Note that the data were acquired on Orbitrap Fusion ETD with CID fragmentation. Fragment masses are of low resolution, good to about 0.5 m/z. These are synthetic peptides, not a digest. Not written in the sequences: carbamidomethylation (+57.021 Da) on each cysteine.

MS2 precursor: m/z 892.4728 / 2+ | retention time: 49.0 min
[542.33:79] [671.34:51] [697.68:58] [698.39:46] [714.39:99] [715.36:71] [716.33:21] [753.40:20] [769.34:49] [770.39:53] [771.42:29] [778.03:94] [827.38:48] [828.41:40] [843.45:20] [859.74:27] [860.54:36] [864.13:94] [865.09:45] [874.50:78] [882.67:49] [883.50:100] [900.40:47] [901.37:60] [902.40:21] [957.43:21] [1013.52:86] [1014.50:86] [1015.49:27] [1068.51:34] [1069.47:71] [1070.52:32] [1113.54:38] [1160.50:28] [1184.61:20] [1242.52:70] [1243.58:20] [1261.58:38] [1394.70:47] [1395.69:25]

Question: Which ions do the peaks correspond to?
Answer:
ion	m/z
y5	542.33
y6	671.34
b6-H2O or y7-NH3	753.40
y7	770.39
b6	771.42
y8	827.38
p-H2O(2+)	883.50
b8	957.43
y10	1013.52
b9	1014.50
b9+i	1015.49
b10	1113.54
y11	1160.50
b11	1242.52
y12	1261.58

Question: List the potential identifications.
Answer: YFLVTFGEGVEPANLK - 90%

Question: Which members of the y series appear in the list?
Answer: y5, y6, y7, y8, y10, y11 and y12.